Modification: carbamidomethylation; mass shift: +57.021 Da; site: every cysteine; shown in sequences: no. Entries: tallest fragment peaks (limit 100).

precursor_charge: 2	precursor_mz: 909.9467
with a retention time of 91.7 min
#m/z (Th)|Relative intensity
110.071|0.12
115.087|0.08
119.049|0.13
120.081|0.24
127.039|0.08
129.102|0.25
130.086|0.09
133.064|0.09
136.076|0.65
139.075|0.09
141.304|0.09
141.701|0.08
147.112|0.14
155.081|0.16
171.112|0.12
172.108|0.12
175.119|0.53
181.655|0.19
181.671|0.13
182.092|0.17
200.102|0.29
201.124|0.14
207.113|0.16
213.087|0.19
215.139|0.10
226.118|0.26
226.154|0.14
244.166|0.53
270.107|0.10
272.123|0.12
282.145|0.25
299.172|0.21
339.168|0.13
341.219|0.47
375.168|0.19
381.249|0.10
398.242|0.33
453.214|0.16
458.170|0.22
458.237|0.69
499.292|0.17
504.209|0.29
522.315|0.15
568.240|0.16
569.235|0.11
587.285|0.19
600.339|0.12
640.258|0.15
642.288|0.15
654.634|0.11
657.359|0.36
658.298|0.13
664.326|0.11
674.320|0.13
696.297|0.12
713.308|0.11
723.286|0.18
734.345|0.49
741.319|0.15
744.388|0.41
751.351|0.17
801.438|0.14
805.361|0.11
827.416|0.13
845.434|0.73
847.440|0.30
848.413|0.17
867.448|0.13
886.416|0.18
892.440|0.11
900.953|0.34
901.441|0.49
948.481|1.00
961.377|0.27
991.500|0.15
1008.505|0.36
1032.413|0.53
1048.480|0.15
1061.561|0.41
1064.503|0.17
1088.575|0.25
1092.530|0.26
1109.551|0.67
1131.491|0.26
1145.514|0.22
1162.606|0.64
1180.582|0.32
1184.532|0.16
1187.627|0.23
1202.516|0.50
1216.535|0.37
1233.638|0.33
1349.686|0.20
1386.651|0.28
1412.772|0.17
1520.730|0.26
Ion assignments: {"y1": 175.12, "y4": 458.24, "y5": 587.29, "y6": 734.35, "y7": 847.44, "y8": 948.48, "y9": 1061.56, "y10": 1162.61, "y11": 1233.64, "y14": 1520.73, "b2": 200.10, "b3": 299.17, "b2-H2O": 182.09, "b3-NH3": 282.15, "b4-NH3": 339.17, "b5-H2O": 453.21, "b6-H2O": 568.24, "b7-NH3": 640.26, "b8-NH3": 741.32, "a2": 172.11, "precursor-H2O(2+)": 900.95, "precursor-NH3(2+)": 901.44, "int VGD": 272.12, "immonium F": 120.08}
Candidate: QAVGDDATITLFEPADR
How sure: 0.99
Modifications: none
Share of listed intensity explained: 34%
Measured neutral mass: 1817.879 Da
Further peaks fit a co-eluting peptide: VAPGGYEPMGGDALAYATYTSGTTGPPK (3+), giving y1 147.11, b2 171.11, y2 244.17, y3 341.22, y4 398.24, y6 600.34, y7 657.36, y8 744.39, y9 845.43, y10 1008.51, y11 1109.55, y12 1180.58, b13 1202.52

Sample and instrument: Source species: Mycobacterium tuberculosis H37Rv. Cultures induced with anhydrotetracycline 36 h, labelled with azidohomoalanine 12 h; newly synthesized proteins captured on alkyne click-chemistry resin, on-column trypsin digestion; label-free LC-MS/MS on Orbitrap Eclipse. Cleaved with trypsin. Tandem mass spectra were obtained on Orbitrap Eclipse.